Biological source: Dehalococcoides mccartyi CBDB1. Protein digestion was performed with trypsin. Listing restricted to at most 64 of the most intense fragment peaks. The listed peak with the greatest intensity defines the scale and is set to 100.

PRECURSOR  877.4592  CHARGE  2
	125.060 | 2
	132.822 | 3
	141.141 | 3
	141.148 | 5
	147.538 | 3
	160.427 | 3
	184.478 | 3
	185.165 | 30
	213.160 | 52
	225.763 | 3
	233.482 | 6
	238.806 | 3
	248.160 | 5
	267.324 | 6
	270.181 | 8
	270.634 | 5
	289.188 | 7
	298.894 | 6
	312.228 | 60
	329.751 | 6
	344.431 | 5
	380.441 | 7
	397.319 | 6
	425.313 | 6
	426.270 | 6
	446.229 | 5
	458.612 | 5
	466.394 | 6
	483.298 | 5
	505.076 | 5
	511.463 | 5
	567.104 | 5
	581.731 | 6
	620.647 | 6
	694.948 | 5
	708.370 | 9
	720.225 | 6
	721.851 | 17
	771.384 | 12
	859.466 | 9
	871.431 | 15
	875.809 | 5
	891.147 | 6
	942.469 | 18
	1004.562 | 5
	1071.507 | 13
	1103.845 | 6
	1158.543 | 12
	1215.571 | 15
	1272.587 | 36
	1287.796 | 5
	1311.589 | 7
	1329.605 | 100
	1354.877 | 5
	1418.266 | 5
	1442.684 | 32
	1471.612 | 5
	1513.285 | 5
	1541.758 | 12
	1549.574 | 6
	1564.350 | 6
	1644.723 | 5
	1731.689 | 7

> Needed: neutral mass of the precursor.
From (m/z − 1.00728) × 2 we get 1752.904 Da.

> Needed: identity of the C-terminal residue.
Lysine, symbol K.

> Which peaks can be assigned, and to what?
  289.188 y3 +AAK
  708.370 y7
  871.431 y8 +Y
  942.469 y9 +A
  1071.507 y10 +E
  1158.543 y11 +S
  1215.571 y12 +G
  1272.587 y13 +G
  1329.605 y14 +G
  1442.684 y15 +I
  721.851 y15^2
  1541.758 y16 +V
  771.384 y16^2
  213.160 b2 +VI
  312.228 b3 +V
  425.313 b4 +I
  1311.589 y14-H2O
  185.165 a2
  397.319 a4
  270.181 int. VIG

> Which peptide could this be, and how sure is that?
VIVIGGGSEAYNSAFAAK
How sure: 0.99